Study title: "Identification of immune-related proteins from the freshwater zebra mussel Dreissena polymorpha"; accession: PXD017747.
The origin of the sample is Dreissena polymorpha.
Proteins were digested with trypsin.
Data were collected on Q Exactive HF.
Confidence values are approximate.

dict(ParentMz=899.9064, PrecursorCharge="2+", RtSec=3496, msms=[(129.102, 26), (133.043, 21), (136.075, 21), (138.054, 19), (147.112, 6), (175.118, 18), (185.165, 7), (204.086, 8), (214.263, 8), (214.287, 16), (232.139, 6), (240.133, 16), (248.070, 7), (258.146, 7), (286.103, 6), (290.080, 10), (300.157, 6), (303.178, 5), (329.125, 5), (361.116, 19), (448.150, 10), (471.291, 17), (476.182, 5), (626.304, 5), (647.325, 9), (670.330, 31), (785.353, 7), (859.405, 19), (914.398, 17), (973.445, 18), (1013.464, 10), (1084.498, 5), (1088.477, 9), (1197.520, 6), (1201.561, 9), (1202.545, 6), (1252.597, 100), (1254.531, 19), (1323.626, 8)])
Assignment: VSC[+57.0215]EAPAAVEN[+0.9840]GFYAGR
Confidence: almost certain
Explained intensity: 60%
Backbone bonds with an ion: 10 of 16
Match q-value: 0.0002
Observed mass: 1797.798 Da
Annotated peaks: 175.118 is y1; 232.139 is y2; 303.178 is y3; 670.330 is y6; 785.353 is y7; 914.398 is y8; 1013.464 is y9; 1084.498 is y10; 1252.597 is y12; 1323.626 is y13; 476.182 is b4; 329.125 is b3-18; 240.133 is internal APA; 248.070 is internal SC[+57.0215]; 290.080 is internal C[+57.0215]E; 300.157 is internal AVE; 361.116 is internal C[+57.0215]EA; 448.150 is internal SC[+57.0215]EA; 133.043 is immonium C(cam); 136.075 is immonium Y